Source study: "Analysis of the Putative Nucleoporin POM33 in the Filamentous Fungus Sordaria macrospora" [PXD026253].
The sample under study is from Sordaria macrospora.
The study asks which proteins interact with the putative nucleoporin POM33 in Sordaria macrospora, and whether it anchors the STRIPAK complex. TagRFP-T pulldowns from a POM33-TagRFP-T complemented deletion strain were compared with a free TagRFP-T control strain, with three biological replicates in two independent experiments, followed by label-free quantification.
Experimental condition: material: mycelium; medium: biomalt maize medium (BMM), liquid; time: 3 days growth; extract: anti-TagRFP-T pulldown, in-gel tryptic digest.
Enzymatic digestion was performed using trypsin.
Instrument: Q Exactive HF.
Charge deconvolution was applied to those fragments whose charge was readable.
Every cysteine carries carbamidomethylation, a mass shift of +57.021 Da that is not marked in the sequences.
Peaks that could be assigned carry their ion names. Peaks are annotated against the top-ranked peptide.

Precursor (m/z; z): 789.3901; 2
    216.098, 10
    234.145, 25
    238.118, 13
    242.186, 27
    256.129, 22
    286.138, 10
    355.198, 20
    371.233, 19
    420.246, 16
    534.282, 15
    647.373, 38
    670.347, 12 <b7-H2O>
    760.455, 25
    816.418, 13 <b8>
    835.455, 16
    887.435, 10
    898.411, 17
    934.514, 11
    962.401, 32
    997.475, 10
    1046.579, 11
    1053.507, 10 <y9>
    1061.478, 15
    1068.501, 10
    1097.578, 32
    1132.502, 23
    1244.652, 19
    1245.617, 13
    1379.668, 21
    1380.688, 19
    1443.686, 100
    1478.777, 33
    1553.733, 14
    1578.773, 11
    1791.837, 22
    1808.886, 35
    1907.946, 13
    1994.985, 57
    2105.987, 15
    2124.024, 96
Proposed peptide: IPSAVGYQPTLAVDM(+15.99)
Reliability: 50%